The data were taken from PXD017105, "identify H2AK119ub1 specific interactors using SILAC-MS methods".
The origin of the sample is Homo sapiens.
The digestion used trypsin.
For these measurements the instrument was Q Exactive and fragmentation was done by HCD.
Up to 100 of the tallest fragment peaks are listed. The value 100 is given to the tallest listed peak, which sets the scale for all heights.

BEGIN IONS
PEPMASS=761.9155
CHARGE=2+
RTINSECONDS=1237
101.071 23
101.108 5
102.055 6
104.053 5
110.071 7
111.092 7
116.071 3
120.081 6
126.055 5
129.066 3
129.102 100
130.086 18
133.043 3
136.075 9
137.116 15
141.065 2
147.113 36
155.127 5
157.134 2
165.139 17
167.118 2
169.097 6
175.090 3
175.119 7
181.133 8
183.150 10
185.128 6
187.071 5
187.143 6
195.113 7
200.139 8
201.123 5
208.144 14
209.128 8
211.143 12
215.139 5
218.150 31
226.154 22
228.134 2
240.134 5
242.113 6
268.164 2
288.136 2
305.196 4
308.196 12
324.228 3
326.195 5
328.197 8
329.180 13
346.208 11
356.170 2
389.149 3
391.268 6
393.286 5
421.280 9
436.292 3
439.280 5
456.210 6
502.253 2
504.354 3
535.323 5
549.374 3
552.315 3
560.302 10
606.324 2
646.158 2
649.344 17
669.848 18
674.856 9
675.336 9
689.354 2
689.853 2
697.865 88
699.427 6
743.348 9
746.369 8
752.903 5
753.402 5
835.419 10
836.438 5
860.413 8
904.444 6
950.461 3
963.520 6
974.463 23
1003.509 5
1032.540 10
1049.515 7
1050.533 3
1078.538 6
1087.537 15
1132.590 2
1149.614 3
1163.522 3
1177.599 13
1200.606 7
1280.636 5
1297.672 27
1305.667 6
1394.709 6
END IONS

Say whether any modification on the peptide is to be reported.
Modified: yes (formylation on S10).

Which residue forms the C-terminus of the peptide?
K, lysine.

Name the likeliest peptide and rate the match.
1. KPPLLNNADS[Formyl]VQAK	fairly confident

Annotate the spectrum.
mz,ion
147.11,y1
218.15,y2
346.21,y3
560.30,y5
675.34,y6
746.37,y7
860.41,y8
974.46,y9
1087.54,y10
1200.61,y11
1297.67,y12
649.34,y12++
1394.71,y13
697.87,y13++
226.15,b2
436.29,b4
549.37,b5
963.52,b9
1078.54,b10
1177.60,b11
1305.67,b12
129.10,y1-H2O
130.09,y1-NH3
200.14,y2-H2O
201.12,y2-NH3
328.20,y3-H2O
329.18,y3-NH3
1280.64,y12-NH3
689.35,y13-NH3++
208.14,b2-H2O
209.13,b2-NH3
305.20,b3-H2O
101.11,a1
752.90,prec-H2O++
753.40,prec-NH3++
167.12,internal PP-CO
183.15,internal PL-CO
187.07,internal AD
195.11,internal PP
211.14,internal PL
228.13,internal LN
308.20,internal PPL
324.23,internal PLL
421.28,internal PPLL
535.32,internal PPLLN
552.32,internal PLLNN
101.07,imm Q
689.85,y13-NH3++ isotope

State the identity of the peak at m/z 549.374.
The peak at m/z 549.374 belongs to b5, i.e. the first 5 residues (KPPLL), charge 1+.

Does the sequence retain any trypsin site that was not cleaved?
It has none.